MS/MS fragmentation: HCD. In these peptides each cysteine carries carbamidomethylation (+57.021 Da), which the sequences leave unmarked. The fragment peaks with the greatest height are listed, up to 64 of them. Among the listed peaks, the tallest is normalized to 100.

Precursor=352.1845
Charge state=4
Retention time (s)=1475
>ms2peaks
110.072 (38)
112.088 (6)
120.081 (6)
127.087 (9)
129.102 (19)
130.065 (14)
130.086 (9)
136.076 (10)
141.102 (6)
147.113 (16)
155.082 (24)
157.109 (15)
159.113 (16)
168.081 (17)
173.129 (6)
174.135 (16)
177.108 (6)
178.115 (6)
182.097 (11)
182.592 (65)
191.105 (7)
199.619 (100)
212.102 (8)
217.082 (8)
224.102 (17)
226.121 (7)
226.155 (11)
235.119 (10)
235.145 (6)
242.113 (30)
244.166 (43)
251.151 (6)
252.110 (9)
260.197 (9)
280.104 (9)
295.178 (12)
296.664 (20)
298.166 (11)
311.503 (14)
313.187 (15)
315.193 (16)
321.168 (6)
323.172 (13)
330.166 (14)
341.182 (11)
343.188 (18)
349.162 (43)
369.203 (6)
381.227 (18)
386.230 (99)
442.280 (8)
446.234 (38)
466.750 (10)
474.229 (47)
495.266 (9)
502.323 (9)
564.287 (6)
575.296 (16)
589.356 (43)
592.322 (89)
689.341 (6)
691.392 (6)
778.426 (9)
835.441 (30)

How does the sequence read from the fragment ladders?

Converting the precursor at m/z 352.1845 (4+) to neutral mass gives 1404.709 Da.

The y-ion series, read from the C-terminus, with a start of 19.018 (water plus a proton):
y1 147.113: +128.095 = K
y2 244.166: +97.053 = P
y3 381.227: +137.061 = H
y4 495.266: +114.039 = N
y5 592.322: +97.056 = P
y6 691.392: +99.070 = V
y7 778.426: +87.034 = S
y8 835.441: +57.015 = G
Taking the last y ion from MH+ leaves 570.28 = an unread stretch

b fragments, read from the N-terminus, starting with one proton (1.007):
b2 343.188: +342.181 = a gap consistent with R + W
b3 474.229: +131.041 = M

Across the two ladders, b 474.229 to the complement of y 835.441: 97.05 = P

So far the sequence reads (342.181 Da)MPGSVPNHPK, with masses in place of the unread parts.

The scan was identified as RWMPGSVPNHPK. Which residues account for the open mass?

342.181 = RW (calculated 342.180)
Total: 1404.708 Da calculated, 1404.709 Da from the precursor.

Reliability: very high, 99%
Fragment matches: 110.072 imm(H); 112.088 imm(R-NH3); 129.102 y1-H2O; 130.086 y1-NH3; 147.113 y1; 224.102 internal PGS-H2O; 226.155 y2-H2O; 242.113 internal PGS; 244.166 y2; 296.664 y5++; 311.503 y9+++; 315.193 a2; 341.182 internal PGSV; 343.188 b2; 349.162 b6-H2O++; 381.227 y3; 446.234 a3; 466.750 y9++; 474.229 b3; 495.266 y4; 575.296 y5-NH3; 592.322 y5; 691.392 y6; 778.426 y7; 835.441 y8